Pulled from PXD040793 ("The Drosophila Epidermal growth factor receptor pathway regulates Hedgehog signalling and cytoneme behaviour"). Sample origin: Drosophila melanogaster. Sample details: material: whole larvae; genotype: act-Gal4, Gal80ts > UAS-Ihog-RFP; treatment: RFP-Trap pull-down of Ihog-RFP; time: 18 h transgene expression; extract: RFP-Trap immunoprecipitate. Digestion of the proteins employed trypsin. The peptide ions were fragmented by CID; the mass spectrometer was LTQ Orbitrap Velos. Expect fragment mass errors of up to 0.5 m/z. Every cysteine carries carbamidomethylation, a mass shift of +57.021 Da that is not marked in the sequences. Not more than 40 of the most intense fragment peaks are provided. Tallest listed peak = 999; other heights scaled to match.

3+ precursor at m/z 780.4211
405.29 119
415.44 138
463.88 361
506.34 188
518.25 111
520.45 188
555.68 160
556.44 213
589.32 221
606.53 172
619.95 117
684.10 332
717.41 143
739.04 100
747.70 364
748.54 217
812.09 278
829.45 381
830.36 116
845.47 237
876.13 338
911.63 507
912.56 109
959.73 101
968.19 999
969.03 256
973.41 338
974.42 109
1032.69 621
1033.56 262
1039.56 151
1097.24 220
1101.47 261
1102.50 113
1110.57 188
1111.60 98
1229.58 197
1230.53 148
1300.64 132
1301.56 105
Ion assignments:
* 405.29 = y3 +EEK
* 518.25 = y4 +L
* 589.32 = y5 +A
* 717.41 = y6 +Q
* 845.47 = y7 +Q
* 973.41 = y8 +Q
* 1101.47 = y9 +Q
* 1229.58 = y10 +Q
* 1300.64 = y11 +A
* 829.45 = b7
* 415.44 = b7++
* 463.88 = b8++ +P
* 1039.56 = b9 +L
* 520.45 = b9++
* 1110.57 = b10 +A
* 555.68 = b10++
* 619.95 = b11++ +Q
* 684.10 = b12++ +Q
* 747.70 = b13++ +Q
* 812.09 = b14++ +Q
* 876.13 = b15++ +Q
* 911.63 = b16++ +A
* 968.19 = b17++ +L
* 1032.69 = b18++ +E
* 1097.24 = b19++ +E
* 739.04 = b13-H2O++
* 830.36 = b7 M+1
* 974.42 = y8 M+1
* 1102.50 = y9 M+1
* 1111.60 = b10 M+1
* 1230.53 = y10 M+1
* 1301.56 = y11 M+1
Sequences that fit: {"HIHITLNPLAQQQQQALEEK": "99%"}
Molecular formula: C102H167N31O32; Monoisotopic mass: 2338.2393 Da; Precursor error: +0.9 ppm; Bonds covered: 13 of 19; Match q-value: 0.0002; Species: Drosophila melanogaster; Residues the ladder does not order: H1-N7